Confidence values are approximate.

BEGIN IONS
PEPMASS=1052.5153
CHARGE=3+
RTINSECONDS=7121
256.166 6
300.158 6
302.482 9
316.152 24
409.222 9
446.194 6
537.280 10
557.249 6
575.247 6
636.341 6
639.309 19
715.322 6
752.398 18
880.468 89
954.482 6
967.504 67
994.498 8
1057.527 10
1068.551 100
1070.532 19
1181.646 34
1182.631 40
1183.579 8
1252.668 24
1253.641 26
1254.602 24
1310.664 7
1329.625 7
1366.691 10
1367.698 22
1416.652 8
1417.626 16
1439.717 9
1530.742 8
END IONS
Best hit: SLDAGMLDEHIAYLTSDAALTSPFVQSFR - fairly high, 90%
Molecular formula: C140H215N35O46S
Mass error: -1.3 ppm
Matched intensity: 59%
Bond coverage: 11 of 28
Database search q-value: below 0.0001
Peak assignments: 1068.55 y9, 880.47 y7, 967.50 y8, 1181.65 y10, 1252.67 y11, 316.15 b3, 537.28 y4, 409.22 y3, 1416.65 b13, 557.25 b6-H2O, 636.34 y5, 575.25 b6, 300.16 internal-LDA, 256.17 internal-AAL

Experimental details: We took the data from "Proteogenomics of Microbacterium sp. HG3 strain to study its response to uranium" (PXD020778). The biological source of the sample is Microbacterium sp. Sample conditions: strain: HG3. For digestion, trypsin was used. Analysis was carried out on Q Exactive HF.